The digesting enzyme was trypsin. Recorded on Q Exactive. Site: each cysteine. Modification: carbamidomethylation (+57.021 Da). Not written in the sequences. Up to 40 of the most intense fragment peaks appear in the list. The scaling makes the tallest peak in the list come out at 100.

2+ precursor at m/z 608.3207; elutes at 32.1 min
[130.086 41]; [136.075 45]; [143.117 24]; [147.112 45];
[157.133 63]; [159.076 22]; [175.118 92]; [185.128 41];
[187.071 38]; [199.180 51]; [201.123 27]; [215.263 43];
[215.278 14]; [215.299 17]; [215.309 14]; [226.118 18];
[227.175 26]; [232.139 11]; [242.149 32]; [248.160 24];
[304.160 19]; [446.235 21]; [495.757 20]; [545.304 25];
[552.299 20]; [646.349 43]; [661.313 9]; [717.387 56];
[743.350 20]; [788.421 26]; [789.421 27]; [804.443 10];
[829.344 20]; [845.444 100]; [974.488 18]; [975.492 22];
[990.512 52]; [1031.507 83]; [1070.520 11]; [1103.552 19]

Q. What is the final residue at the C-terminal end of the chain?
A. Arginine [R].

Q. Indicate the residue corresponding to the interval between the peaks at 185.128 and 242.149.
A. The residue matching the gap of 57.021 is glycine (G), residue mass 57.021.

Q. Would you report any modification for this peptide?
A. No, none.

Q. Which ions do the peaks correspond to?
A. 157.133 is a2 | 159.076 is GE-28 internal | 175.118 is y1 | 185.128 is b2 | 187.071 is GE internal | 201.123 is TV internal | 242.149 is b3 | 304.160 is y2 | 446.235 is y4 | 545.304 is y5 | 646.349 is y6 | 717.387 is y7 | 788.421 is y8 | 789.421 is y8 isotope | 845.444 is y9 | 974.488 is y10 | 975.492 is y10 isotope | 1031.507 is y11

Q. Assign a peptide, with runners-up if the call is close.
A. LAGEGAATVAAER
Match confidence: 99%

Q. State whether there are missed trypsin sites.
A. No, none.